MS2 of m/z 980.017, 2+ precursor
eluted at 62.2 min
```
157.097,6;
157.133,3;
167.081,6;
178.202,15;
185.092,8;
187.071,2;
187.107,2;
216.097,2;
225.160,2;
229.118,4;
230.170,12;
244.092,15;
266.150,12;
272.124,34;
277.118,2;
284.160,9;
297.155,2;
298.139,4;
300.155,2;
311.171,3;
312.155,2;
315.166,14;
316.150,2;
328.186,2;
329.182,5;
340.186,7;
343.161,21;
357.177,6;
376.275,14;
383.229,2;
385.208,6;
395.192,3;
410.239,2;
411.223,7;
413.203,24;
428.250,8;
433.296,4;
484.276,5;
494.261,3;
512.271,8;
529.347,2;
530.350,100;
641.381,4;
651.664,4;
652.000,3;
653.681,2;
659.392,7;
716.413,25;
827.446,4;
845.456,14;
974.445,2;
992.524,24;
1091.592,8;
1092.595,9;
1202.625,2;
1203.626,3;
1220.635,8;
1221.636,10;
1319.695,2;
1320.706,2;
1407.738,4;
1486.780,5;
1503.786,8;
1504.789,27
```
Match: VGDAIPSVEVFEGEPGK[TMT6plex], probability 0.99
Molecular formula: C85[13C]4H140N19[15N]O29; Monoisotopic mass: 1958.0200 Da; Matched intensity: 78%; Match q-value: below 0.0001; Species: Mus musculus; Neutral mass: 1958.019 Da
Peaks accounted for:
ion	m/z
b2	157.097
int. PS-H2O	167.081
int. PS	185.092
int. DA	187.071
int. SV	187.107
int. VE	229.118
tag ion	230.170
int. GDA	244.092
int. PSV-H2O	266.150
b3	272.124
int. FE	277.118
int. PSV	284.160
int. SVE-H2O	298.139
int. DAI	300.155
a4	315.166
int. SVE	316.150
int. VEV	328.186
b4	343.161
int. GDAI	357.177
y1	376.275
int. PSVE	413.203
y2	433.296
int. PSVEV	512.271
y3	530.350
y4-H2O	641.381
y4	659.392
y5	716.413
y6-H2O	827.446
y6	845.456
y7	992.524
y8	1091.592
y8+i	1092.595
y9-H2O	1202.625
y9	1220.635
y9+i	1221.636
y10	1319.695
y10+i	1320.706
y12	1503.786

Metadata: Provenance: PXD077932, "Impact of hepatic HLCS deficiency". The material is from Mus musculus. Experimental condition: run type: fraction series; material: liver; genotype: Hlcs floxed; time: 24 h fasted; tmt mix: eGFP-injected control and iCre-injected Hlcs liver knockout; fraction: 23. Digestion: trypsin. Instrument: Orbitrap Fusion Lumos (fragmentation by HCD).